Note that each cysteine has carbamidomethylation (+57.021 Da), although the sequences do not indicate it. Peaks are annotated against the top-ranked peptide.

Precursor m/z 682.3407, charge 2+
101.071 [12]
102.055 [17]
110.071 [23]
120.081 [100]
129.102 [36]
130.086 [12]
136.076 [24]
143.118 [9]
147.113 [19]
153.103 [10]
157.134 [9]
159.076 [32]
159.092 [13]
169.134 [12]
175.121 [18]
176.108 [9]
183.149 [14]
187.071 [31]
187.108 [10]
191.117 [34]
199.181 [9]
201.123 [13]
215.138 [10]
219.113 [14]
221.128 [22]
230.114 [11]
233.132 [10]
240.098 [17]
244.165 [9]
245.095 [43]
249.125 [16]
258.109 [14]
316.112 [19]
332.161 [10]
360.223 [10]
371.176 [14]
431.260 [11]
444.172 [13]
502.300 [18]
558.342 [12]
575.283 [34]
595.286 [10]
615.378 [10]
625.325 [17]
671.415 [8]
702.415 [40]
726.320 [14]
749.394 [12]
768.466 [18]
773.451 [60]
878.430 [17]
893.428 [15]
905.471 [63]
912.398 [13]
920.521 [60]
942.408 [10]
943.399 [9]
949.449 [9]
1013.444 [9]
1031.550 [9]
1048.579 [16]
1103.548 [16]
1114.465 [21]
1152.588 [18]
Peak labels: y1 +K (147.113), y4 +GGV (360.223), y5 +A (431.260), y6 +A (502.300), y7 +L (615.378), y8 +S (702.415), y9 +A (773.451), y10 +F (920.521), y11 +Q (1048.579), b2 +DA (187.071), b3 +E (316.112), b4 +Q (444.172), y1-H2O (129.102), y1-NH3 (130.086), y11-NH3 (1031.550), a2 (159.076), Imm-Q (101.071), Imm-E (102.055), Imm-F (120.081)
Best hit: DAEQFASLAAGGVK (0.90)
Modified residues: none; Monoisotopic mass: 1362.6779 Da; Measured neutral mass: 1362.667 Da; Stretches of unproven order: D1-A2, G11-V13

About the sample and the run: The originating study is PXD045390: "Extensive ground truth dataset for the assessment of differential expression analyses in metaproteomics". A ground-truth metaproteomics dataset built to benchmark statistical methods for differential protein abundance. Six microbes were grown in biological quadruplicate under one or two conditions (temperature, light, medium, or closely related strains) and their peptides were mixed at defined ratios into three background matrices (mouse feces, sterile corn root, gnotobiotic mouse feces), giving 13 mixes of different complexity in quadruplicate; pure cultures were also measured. The proteins had been digested by trypsin. Fragment spectra were generated by HCD and measured on Orbitrap Exploris 480.